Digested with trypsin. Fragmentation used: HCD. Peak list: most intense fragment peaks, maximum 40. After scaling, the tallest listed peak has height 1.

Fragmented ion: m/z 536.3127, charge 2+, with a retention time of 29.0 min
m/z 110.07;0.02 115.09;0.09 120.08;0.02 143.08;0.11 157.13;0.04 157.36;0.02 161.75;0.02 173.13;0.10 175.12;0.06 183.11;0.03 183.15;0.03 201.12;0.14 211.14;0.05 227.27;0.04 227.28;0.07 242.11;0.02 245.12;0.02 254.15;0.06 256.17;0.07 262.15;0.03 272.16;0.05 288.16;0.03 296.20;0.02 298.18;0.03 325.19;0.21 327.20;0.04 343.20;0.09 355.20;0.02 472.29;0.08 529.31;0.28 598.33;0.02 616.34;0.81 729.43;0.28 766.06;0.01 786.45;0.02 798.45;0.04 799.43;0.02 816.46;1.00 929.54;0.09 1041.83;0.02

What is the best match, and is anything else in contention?
  AAISISGPISR	0.99

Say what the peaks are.
- a2, 115.09
- b2, 143.08
- internal IS-CO, 173.13
- y1, 175.12
- internal IS-H2O, 183.11
- internal PI-CO, 183.15
- internal IS, 201.12
- internal PI, 211.14
- internal SGP, 242.11
- y2-NH3, 245.12
- internal AIS-H2O, 254.15
- b3, 256.17
- y2, 262.15
- internal AIS, 272.16
- internal SIS, 288.16
- internal PIS, 298.18
- b4-H2O, 325.19
- b4, 343.20
- internal ISGP, 355.20
- y4, 472.29
- y5, 529.31
- y6-H2O, 598.33
- y6, 616.34
- y7, 729.43
- y8-H2O, 798.45
- y8-NH3, 799.43
- y8, 816.46
- y9, 929.54